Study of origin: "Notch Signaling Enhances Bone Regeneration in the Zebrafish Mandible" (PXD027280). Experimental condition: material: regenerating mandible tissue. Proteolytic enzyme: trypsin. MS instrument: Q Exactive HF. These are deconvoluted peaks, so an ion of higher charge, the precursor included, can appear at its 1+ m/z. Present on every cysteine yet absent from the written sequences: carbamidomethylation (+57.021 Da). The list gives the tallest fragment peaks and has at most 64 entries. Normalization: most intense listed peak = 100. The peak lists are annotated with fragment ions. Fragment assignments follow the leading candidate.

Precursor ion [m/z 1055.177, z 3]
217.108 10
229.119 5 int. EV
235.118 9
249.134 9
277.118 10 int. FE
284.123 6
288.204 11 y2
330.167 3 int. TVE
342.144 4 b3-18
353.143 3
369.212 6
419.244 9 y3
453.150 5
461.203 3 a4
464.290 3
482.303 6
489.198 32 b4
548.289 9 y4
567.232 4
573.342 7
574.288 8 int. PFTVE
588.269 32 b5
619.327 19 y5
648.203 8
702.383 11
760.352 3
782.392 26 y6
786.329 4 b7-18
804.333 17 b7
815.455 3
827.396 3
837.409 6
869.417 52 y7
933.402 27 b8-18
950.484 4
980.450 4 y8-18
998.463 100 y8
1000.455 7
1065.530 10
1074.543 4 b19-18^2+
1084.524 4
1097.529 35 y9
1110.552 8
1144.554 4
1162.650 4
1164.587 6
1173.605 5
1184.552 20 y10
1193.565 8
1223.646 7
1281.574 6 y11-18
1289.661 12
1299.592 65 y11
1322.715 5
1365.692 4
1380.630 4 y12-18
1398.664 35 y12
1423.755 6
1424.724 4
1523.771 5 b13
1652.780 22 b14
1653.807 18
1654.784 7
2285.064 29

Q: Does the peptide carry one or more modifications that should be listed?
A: Yes. Mods: cyclisation to pyroglutamate on the N-terminus.

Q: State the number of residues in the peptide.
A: The peptide is 27 residues long.

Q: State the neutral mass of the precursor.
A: Take the m/z, subtract 1.00728, multiply what remains by 3, and you get 3162.509 Da.

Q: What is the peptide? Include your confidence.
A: (pyro)-QTFEVDTFKPFTVEIVDSVESYAEMLR
Certainty: very high
Other candidates: none

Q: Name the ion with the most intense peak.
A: The identity of the m/z 998.463 peak is y8: the last 8 residues (ESYAEMLR), charge 1+.

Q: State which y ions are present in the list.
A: y2, y3, y4, y5, y6, y7, y8, y9, y10, y11 and y12.

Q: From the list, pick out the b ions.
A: b4, b5, b7, b13 and b14.

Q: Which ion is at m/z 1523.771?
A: The signal at m/z 1523.771 is annotated b13: the first 13 residues (QTFEVDTFKPFTV), charge 1+.